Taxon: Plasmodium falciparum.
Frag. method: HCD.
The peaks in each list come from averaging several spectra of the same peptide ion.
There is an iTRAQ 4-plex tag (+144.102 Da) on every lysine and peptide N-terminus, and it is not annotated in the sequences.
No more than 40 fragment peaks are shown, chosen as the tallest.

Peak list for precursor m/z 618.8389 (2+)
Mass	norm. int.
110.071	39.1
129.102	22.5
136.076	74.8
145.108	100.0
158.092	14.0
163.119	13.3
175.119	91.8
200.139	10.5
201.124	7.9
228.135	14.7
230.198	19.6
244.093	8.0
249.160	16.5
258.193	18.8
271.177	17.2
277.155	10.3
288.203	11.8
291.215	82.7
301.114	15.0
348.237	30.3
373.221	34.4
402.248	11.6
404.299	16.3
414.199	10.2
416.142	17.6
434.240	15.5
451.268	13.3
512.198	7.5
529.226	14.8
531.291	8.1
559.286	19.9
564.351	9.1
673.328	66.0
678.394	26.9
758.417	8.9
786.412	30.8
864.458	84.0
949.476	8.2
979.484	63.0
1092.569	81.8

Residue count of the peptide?
Residue count: 9.

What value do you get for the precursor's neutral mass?
Subtract 1.00728 from the m/z and multiply the result by 2: 1235.663 Da.

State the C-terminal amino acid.
The residue is arginine (R).

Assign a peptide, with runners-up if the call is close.
LDGENIYIR - high, 99%

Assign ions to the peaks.
136.076 -> imm. Y, 145.108 -> tag ion, 158.092 -> y(1)-NH3, 175.119 -> y(1), 200.139 -> NI-CO internal, 228.135 -> NI internal, 230.198 -> a(1), 244.093 -> EN internal, 249.160 -> IY-CO internal, 258.193 -> b(1), 271.177 -> y(2)-NH3, 277.155 -> IY internal, 288.203 -> y(2), 301.114 -> GEN internal, 373.221 -> b(2), 402.248 -> a(3), 414.199 -> GENI internal, 416.142 -> DGEN internal, 434.240 -> y(3)-NH3, 451.268 -> y(3), 531.291 -> a(4), 559.286 -> b(4), 564.351 -> y(4), 673.328 -> b(5), 678.394 -> y(5), 758.417 -> a(6), 786.412 -> b(6), 864.458 -> y(7), 949.476 -> b(7), 979.484 -> y(8)

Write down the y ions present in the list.
y1, y2, y3, y4, y5, y7 and y8.

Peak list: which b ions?
b1, b2, b4, b5, b6 and b7.